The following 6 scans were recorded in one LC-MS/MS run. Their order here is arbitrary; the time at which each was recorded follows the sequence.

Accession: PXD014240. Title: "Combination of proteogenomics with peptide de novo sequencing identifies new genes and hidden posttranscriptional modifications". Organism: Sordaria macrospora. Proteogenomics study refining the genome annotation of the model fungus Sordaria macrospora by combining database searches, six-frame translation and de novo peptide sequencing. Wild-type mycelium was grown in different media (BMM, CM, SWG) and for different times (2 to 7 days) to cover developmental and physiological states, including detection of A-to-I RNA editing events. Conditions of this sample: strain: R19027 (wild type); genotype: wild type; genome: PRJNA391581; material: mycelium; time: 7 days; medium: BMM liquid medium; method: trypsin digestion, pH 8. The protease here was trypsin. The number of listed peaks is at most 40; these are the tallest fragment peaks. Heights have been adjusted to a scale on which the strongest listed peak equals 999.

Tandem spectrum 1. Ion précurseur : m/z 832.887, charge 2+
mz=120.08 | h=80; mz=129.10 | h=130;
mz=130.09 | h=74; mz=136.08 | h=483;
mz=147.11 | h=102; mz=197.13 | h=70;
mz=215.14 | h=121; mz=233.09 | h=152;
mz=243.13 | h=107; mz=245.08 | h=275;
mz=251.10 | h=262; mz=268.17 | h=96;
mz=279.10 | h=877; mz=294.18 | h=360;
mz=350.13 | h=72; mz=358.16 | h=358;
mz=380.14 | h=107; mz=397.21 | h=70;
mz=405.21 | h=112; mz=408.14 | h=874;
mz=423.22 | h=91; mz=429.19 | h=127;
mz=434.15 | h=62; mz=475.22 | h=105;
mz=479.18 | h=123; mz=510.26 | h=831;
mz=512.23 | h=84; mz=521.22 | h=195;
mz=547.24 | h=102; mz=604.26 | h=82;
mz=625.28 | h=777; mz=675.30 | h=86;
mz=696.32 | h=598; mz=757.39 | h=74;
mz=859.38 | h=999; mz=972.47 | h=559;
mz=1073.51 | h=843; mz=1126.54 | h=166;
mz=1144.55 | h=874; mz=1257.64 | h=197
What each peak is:
147.11: y1
294.18: y2
423.22: y3
510.26: y4
625.28: y5
696.32: y6
859.38: y7
972.47: y8
1073.51: y9
1144.55: y10
1257.64: y11
279.10: b2
408.14: b3
521.22: b4
129.10: y1-H2O
130.09: y1-NH3
405.21: y3-H2O
1126.54: y10-H2O
675.30: b6-H2O
251.10: a2
380.14: a3
197.13: internal TL-H2O
215.14: internal TL
243.13: internal EL
245.08: internal DE
350.13: internal YAN(deam)
358.16: internal DEL
429.19: internal DELA
479.18: internal N(deam)SEF
120.08: imm(F)
136.08: imm(Y)
Interpretation: YDELATLYAN(deam)SEFK
P(correct): 99%
Retention time: 64.6 min

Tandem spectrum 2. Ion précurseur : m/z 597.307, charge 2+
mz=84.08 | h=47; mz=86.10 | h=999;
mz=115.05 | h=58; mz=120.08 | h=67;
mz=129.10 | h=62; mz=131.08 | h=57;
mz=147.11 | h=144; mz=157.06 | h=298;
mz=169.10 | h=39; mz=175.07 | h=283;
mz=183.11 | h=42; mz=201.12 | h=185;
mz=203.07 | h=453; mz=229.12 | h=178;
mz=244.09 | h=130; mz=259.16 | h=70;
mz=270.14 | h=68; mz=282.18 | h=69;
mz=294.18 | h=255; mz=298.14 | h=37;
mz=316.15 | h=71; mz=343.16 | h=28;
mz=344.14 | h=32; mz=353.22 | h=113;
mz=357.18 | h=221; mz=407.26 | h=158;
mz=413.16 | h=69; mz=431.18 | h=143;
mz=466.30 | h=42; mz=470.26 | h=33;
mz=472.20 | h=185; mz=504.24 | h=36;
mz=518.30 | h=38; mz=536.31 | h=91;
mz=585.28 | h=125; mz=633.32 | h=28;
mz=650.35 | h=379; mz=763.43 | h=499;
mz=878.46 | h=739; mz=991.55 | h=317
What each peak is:
147.11: y1
294.18: y2
407.26: y3
536.31: y4
650.35: y5
763.43: y6
878.46: y7
991.55: y8
203.07: b2
316.15: b3
431.18: b4
129.10: y1-H2O
518.30: y4-H2O
633.32: y5-NH3
298.14: b3-H2O
413.16: b4-H2O
175.07: a2
201.12: internal DL-CO
229.12: internal DL
244.09: internal NE
343.16: internal DIN
344.14: internal DLD
357.18: internal INE
470.26: internal INEL
472.20: internal DINE
504.24: internal NELF
84.08: imm(K-NH3)
86.10: imm(L/I)
120.08: imm(F)
Interpretation: SDLDINELFK
P(correct): 99%
Retention time: 70.0 min

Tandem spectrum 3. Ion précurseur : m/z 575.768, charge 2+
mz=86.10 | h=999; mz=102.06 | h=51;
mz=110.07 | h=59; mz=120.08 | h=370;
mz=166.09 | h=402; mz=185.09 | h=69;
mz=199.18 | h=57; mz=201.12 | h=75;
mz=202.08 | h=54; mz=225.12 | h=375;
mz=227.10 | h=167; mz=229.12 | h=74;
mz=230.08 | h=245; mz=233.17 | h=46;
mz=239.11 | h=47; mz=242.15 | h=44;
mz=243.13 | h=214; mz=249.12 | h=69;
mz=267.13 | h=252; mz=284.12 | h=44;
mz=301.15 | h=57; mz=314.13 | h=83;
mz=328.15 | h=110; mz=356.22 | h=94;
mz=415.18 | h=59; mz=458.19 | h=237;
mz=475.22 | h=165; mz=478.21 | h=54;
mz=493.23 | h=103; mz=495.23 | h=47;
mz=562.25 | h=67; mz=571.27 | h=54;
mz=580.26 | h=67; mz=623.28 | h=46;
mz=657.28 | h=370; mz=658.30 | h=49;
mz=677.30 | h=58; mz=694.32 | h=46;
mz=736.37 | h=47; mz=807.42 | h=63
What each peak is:
166.09: y1
267.13: y2
493.23: y4
580.26: y5
230.08: b2
458.19: b4
571.27: b5
658.30: b6
249.12: y2-H2O
475.22: y4-H2O
562.25: y5-H2O
202.08: a2
301.15: a3
185.09: internal SP
201.12: internal IS
225.12: internal EI-H2O
227.10: internal PE
229.12: internal VE
243.13: internal EI
314.13: internal SPE
328.15: internal PET
415.18: internal SPET
86.10: imm(L/I)
102.06: imm(E)
120.08: imm(F)
Interpretation: NDVEISPETF
P(correct): 99%
Retention time: 61.8 min

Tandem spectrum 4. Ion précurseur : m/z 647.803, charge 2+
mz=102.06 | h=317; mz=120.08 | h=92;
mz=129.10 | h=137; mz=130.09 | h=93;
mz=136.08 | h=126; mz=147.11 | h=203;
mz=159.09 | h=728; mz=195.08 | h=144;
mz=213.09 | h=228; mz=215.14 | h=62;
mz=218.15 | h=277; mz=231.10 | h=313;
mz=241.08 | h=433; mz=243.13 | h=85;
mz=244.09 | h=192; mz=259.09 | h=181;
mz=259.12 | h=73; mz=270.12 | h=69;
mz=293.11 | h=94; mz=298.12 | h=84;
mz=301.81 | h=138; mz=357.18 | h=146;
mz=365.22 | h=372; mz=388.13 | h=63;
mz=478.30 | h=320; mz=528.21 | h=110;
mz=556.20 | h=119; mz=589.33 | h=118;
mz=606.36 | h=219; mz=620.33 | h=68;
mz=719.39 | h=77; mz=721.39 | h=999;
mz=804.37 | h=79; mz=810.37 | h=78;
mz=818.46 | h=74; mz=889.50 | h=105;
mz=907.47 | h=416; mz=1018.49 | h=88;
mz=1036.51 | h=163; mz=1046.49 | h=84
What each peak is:
147.11: y1
218.15: y2
365.22: y3
478.30: y4
606.36: y5
721.39: y6
907.47: y7
1036.51: y8
259.09: b2
388.13: b3
129.10: y1-H2O
130.09: y1-NH3
589.33: y5-NH3
241.08: b2-H2O
556.20: b4-H2O
102.06: a1
231.10: a2
244.09: internal N(deam)Q
357.18: internal N(deam)QL
120.08: imm(F)
159.09: imm(W)
Interpretation: EEEWN(deam)QLFAK
P(correct): 99%
Retention time: 51.9 min

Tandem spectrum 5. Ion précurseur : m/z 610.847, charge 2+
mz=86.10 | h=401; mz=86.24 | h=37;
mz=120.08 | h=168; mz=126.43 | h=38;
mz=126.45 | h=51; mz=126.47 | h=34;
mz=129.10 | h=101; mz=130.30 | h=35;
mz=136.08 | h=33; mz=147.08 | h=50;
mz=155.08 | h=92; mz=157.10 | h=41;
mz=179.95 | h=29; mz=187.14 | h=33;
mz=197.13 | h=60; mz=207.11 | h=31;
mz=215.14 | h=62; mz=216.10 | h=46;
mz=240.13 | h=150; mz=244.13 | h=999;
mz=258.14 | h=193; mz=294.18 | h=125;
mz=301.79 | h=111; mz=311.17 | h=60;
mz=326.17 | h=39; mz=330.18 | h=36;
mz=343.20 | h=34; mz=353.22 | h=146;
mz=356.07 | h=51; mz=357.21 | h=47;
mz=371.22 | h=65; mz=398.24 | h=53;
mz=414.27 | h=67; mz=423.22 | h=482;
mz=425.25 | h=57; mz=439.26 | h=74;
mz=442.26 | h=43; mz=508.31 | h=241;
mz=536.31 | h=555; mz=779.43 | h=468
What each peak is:
147.08: y2
244.13: y3
357.21: y4
779.43: y8
157.10: b2
258.14: b3
371.22: b4
442.26: b5
240.13: b3-H2O
353.22: b4-H2O
129.10: a2
414.27: a5
155.08: internal PG
187.14: internal TL-CO
197.13: internal PV
215.14: internal TL
294.18: internal PPV
326.17: internal PVE
423.22: internal PPVE
439.26: internal PVEL
536.31: internal PPVEL
86.10: imm(L/I)
Interpretation: GVTLAPPVELPGA
P(correct): 99%
Retention time: 83.6 min

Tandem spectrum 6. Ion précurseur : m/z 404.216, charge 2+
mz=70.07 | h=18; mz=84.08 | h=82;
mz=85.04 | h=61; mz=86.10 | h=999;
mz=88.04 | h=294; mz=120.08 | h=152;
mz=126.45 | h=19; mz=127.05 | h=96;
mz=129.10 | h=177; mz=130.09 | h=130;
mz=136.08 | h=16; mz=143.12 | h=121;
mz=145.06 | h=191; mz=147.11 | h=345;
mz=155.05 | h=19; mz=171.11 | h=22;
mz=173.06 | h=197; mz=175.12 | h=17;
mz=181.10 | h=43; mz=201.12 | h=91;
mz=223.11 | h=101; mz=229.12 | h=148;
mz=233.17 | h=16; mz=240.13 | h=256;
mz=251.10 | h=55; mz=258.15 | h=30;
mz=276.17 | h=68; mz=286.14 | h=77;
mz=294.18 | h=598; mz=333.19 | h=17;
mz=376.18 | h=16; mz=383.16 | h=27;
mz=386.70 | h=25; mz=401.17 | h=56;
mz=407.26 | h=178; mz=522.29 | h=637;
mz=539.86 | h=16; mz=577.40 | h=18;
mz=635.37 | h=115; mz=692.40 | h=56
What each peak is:
147.11: y1
294.18: y2
407.26: y3
522.29: y4
635.37: y5
692.40: y6
173.06: b2
286.14: b3
401.17: b4
129.10: y1-H2O
130.09: y1-NH3
276.17: y2-H2O
155.05: b2-H2O
383.16: b4-H2O
88.04: a1
145.06: a2
258.15: a3
143.12: internal GL-CO
171.11: internal GL
201.12: internal LD-CO
229.12: internal LD
376.18: internal DIF
84.08: imm(K-NH3)
86.10: imm(L/I)
120.08: imm(F)
Interpretation: DGLDIFK
P(correct): 99%
Retention time: 55.8 min